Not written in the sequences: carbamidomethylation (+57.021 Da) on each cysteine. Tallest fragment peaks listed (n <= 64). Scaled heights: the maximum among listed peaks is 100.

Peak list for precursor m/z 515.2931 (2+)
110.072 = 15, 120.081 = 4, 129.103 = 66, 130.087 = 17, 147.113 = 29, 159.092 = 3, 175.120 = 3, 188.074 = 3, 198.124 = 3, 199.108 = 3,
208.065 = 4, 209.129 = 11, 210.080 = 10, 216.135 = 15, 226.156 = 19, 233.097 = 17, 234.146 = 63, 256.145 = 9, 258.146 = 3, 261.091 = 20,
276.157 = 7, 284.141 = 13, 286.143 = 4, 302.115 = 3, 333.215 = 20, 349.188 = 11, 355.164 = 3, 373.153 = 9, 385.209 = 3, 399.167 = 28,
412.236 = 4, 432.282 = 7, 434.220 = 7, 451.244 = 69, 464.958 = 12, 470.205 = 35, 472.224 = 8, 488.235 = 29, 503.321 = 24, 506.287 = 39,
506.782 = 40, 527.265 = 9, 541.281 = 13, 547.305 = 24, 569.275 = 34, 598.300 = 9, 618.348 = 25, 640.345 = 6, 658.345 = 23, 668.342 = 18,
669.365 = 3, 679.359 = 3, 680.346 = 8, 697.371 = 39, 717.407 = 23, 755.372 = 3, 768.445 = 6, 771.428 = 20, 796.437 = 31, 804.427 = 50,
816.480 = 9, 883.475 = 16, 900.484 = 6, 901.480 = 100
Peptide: KPWDAVVSK (99%)
Modifications: none; Chemical formula: C48H76N12O13; Theoretical neutral mass: 1028.5655 Da; Precursor mass error: +6.0 ppm; Cleavages seen: 8 of 8; Order not fixed by the main ion series: none
Peak identities: 147.113 (y1); 234.146 (y2); 333.215 (y3); 432.282 (y4); 503.321 (y5); 618.348 (y6); 804.427 (y7); 901.480 (y8); 451.244 (y8^2); 226.156 (b2); 412.236 (b3); 527.265 (b4); 598.300 (b5); 697.371 (b6); 349.188 (b6^2); 796.437 (b7); 883.475 (b8); 129.103 (y1-H2O); 130.087 (y1-NH3); 216.135 (y2-H2O); 209.129 (b2-NH3); 679.359 (b6-H2O); 680.346 (b6-NH3); 768.445 (a7); 506.287 (precursor-H2O^2); 506.782 (precursor-NH3^2); 256.145 (int PW-CO); 284.141 (int PW); 286.143 (int DAV); 302.115 (int WD); 373.153 (int WDA); 385.209 (int DAVV); 399.167 (int PWD); 470.205 (int PWDA); 472.224 (int WDAV); 569.275 (int PWDAV); 668.342 (int PWDAVV); 159.092 (immonium W)

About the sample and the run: The specimen is from Homo sapiens. The technique used to fragment the peptides was HCD.